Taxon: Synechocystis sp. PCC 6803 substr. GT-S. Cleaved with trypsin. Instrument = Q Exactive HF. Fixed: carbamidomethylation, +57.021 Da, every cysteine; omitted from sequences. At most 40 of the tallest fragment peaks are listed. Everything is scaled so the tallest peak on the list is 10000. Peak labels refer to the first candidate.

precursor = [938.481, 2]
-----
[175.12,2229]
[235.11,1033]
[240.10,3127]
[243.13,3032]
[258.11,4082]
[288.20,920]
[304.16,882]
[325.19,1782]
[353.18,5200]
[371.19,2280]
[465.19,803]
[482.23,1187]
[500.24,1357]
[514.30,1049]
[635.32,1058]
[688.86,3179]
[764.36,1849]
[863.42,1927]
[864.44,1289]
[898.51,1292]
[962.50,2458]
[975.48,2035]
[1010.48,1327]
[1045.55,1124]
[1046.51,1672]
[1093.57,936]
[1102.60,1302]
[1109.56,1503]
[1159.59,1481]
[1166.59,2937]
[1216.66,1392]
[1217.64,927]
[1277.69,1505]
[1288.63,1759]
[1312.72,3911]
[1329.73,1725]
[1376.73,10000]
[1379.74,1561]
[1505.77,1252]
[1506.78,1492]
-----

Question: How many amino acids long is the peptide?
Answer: 16 amino acid residues.

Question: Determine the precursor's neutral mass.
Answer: Take the m/z, subtract 1.00728, multiply what remains by 2, and you get 1874.947 Da.

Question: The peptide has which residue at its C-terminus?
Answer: Arginine (R)

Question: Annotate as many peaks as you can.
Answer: y(1) at 175.12 | b(2)-H2O at 240.10 | internal LE at 243.13 | b(2) at 258.11 | b(3)-H2O at 353.18 | b(3) at 371.19 | b(4)-H2O at 482.23 | b(4) at 500.24 | internal PLGFV at 514.30 | y(5) at 635.32 | y(12) 2+ at 688.86 | y(6) at 764.36 | y(7) at 863.42 | y(8) at 962.50 | y(9) at 1109.56 | y(10) at 1166.59 | y(12)-CH4SO at 1312.72 | y(12) at 1376.73 | y(13) at 1505.77 | y(13) isotope at 1506.78

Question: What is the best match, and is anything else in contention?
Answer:
- EQLEPLGFVVEEALM(+15.99)R - secure

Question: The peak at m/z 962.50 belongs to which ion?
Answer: That's y(8) at m/z 962.50, in other words the last 8 residues (VVEEALMR), charge 1+.